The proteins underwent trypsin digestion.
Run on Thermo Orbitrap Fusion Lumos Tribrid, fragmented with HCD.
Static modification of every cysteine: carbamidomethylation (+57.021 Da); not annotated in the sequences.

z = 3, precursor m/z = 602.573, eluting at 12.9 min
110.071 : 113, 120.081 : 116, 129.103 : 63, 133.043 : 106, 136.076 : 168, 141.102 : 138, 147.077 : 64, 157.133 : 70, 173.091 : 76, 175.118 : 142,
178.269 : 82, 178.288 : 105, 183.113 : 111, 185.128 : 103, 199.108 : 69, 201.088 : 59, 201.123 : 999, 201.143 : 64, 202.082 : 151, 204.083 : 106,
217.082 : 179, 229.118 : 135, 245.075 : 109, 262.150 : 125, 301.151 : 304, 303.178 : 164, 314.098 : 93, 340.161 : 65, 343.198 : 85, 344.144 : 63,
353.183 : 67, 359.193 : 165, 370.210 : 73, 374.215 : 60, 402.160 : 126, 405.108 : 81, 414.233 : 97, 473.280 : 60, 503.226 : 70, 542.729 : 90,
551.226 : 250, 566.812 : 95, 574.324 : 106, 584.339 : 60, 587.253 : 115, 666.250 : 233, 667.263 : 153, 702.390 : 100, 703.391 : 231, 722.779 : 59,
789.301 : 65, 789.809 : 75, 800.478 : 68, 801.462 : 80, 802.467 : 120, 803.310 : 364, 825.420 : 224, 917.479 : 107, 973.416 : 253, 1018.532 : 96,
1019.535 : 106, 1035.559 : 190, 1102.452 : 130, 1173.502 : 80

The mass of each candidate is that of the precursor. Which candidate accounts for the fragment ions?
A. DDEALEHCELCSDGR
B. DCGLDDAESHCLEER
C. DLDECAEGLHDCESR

The answer is C, DLDECAEGLHDCESR. Matched b and y ions stand at 1 for A, 1 for B and 14 for C.

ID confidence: confident
Peaks accounted for:
175.12,y1
262.15,y2
551.23,y4
666.25,y5
803.31,y6
402.16,y6^2
973.42,y8
1102.45,y9
1173.50,y10
587.25,y10^2
667.26,y11^2
789.30,y13^2
229.12,b2
344.14,b3
542.73,y9-H2O^2
722.78,y12-H2O^2
201.12,a2
173.09,AE-CO internal
201.09,AE internal
217.08,ES internal
245.08,DE internal
405.11,DEC internal
110.07,imm H
133.04,imm C(cam)
789.81,y13^2 M+1